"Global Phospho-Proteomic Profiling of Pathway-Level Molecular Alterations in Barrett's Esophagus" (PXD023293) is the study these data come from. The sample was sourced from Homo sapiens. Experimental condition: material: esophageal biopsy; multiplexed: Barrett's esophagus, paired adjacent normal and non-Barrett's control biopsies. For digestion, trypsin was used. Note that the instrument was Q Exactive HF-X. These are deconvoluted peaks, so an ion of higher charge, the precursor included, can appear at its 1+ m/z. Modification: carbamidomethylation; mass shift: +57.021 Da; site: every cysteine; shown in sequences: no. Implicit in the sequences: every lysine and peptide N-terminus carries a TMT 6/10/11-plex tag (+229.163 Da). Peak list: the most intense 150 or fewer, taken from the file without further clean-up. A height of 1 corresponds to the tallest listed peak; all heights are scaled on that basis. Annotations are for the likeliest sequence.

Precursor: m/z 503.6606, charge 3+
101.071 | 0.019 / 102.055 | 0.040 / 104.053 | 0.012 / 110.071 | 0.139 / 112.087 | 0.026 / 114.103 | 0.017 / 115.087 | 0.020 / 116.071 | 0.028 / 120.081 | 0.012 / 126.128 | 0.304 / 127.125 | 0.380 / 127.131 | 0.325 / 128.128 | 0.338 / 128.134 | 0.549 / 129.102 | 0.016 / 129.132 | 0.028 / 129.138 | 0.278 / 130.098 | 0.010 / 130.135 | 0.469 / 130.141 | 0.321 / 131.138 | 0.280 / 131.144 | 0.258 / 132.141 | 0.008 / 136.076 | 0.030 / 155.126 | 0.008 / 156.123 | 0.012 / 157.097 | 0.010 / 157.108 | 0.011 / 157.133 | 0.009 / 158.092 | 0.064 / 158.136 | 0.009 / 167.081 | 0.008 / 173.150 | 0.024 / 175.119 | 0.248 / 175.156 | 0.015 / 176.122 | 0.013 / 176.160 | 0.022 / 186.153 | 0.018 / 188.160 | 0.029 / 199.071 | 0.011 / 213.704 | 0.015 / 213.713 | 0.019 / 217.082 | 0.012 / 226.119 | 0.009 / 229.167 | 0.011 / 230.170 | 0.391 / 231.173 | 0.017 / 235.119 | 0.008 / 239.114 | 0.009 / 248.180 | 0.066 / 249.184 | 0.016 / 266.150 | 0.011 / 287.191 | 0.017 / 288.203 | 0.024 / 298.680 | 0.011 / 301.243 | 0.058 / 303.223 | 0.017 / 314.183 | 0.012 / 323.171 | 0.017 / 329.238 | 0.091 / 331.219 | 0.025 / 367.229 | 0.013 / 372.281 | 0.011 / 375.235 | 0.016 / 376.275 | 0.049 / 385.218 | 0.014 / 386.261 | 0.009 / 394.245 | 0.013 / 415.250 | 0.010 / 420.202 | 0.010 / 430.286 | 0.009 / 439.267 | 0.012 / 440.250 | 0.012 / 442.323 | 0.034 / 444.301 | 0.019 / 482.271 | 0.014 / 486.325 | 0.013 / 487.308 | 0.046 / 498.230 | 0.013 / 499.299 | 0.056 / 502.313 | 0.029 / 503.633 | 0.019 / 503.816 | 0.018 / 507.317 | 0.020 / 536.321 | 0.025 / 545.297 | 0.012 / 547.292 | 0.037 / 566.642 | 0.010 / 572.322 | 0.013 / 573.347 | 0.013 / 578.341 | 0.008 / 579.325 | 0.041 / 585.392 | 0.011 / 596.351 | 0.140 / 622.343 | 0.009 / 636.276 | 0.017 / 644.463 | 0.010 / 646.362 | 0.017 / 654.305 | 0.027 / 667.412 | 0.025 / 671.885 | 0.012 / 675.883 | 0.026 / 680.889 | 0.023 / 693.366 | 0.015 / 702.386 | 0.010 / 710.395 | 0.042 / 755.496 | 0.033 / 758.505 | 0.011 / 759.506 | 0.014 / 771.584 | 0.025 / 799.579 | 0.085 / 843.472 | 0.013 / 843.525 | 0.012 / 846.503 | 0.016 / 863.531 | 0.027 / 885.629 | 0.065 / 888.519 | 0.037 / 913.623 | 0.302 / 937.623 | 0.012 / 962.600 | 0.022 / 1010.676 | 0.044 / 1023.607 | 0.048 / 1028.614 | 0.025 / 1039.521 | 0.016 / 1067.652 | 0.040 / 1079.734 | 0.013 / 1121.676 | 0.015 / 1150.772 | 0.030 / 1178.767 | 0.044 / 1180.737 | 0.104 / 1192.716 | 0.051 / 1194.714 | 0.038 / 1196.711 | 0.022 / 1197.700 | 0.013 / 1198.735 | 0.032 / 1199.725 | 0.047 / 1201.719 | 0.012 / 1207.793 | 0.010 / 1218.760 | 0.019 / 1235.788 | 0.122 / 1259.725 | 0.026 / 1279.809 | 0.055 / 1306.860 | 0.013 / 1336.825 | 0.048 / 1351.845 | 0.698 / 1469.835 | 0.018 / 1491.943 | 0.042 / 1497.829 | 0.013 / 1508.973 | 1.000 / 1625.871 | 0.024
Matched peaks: 175.119 -> y1 +R, 499.299 -> y5, 596.351 -> y6 +P, 298.680 -> y6(2+), 710.395 -> y7 +N, 1067.652 -> y8 +K, 1180.737 -> y9 +L, 329.238 -> b1 +V, 442.323 -> b2 +L, 799.579 -> b3 +K, 913.623 -> b4 +N, 1010.676 -> b5 +P, 1178.767 -> b7 +PA, 1235.788 -> b8 +G, 157.108 -> y1-H2O, 158.092 -> y1-NH3, 314.183 -> y3-NH3, 385.218 -> y4-NH3, 482.271 -> y5-NH3, 579.325 -> y6-NH3, 693.366 -> y7-NH3, 1218.760 -> b8-NH3, 301.243 -> a1, 771.584 -> a3, 885.629 -> a4, 1150.772 -> a7, 1207.793 -> a8, 1508.973 -> precursor, 226.119 -> int(PAG), 266.150 -> int(PPA), 323.171 -> int(PPAG), 585.392 -> int(LKN), 112.087 -> imm. R-NH3, 230.170 -> whole tag, 126.128 -> reporter, 127.125 -> reporter, 127.131 -> reporter, 128.128 -> reporter, 128.134 -> reporter, 129.132 -> reporter, 129.138 -> reporter, 130.135 -> reporter, 130.141 -> reporter, 131.138 -> reporter, 131.144 -> reporter, 132.141 -> reporter isotope, 176.122 -> y1 isotope, 231.173 -> whole tag isotope
Hits:
* VLKNPPAGVR [99%]
Calculated mass: 1507.9604 Da; Error: -0.3 ppm; Share of listed intensity explained: 70%; Cleavages seen: 8 of 9; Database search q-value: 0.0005; Protein: 3'-5' RNA helicase YTHDC2 (YTHDC2, Q9H6S0); Species: Homo sapiens; Measured neutral mass: 1507.960 Da